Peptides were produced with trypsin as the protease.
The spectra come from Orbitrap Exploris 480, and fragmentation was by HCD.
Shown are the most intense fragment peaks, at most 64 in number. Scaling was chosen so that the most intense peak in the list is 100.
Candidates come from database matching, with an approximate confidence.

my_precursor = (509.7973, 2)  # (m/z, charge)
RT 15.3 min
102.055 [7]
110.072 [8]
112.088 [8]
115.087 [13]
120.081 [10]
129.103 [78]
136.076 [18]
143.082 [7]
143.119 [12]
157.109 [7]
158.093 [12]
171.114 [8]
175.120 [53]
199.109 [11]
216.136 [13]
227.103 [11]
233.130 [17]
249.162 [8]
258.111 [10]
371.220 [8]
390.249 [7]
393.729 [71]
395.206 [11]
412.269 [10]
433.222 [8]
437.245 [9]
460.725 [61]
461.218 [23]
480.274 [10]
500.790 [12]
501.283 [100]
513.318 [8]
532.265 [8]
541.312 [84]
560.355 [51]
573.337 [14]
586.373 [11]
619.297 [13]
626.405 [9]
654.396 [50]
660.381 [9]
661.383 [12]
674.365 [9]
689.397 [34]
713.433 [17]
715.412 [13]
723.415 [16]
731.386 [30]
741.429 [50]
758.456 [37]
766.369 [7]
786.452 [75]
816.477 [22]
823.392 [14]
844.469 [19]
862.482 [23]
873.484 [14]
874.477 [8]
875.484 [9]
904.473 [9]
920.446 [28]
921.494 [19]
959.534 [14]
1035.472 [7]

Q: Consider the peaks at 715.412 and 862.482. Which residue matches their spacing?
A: Spacing 147.070 -> phenylalanine (F), residue mass 147.068.

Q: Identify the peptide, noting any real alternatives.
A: RFEQLGIR [very strong]

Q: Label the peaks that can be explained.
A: 175.120 y1 | 586.373 y5 | 715.412 y6 | 862.482 y7 | 433.222 b3 | 674.365 b5 | 731.386 b6 | 844.469 b7 | 157.109 y1-18 | 158.093 y1-17 | 816.477 a7 | 500.790 prec-18^2+ | 501.283 prec-17^2+ | 102.055 E immonium | 112.088 R-17 immonium | 120.081 F immonium
Likely co-fragmented peptide: RLAAELSPEGLSKR, 3+, precursor 509.63. Ions: 390.249 y3 | 412.269 b4 | 541.312 b5 | 560.355 y5 | 654.396 b6 | 689.397 y6 | 741.429 b7 | 786.452 y7 | 873.484 y8